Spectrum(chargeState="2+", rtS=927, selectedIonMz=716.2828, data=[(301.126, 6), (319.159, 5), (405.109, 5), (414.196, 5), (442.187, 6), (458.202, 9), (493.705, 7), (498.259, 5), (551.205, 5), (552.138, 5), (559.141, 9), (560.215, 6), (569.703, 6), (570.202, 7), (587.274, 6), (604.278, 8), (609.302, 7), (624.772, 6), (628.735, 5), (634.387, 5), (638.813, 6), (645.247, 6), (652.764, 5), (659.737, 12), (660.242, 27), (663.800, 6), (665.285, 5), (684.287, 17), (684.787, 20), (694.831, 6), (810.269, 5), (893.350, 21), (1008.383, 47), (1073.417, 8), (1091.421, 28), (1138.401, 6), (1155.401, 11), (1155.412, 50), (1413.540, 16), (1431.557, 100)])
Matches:
#1 LYM[Oxidation]DC[Carbamidomethyl]EEYHR (99%)
Calculated mass: 1430.5595 Da
Error: -5.9 ppm
Bond coverage: 5 of 9
Peak annotations:
ion	m/z
internal M[Oxidation]DC[Carbamidomethyl]E	552.138
y4+	604.278
y9++	659.737
precursor-CH4SO++	684.287
precursor-CH4SO++ iso1	684.787
b6-H2O+	810.269
y6+	893.350
y7+	1008.383
y8+	1155.412
precursor+	1431.557

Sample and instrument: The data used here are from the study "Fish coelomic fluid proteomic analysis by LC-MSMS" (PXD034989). enzyme=trypsin. The instrument used was timsTOF Pro.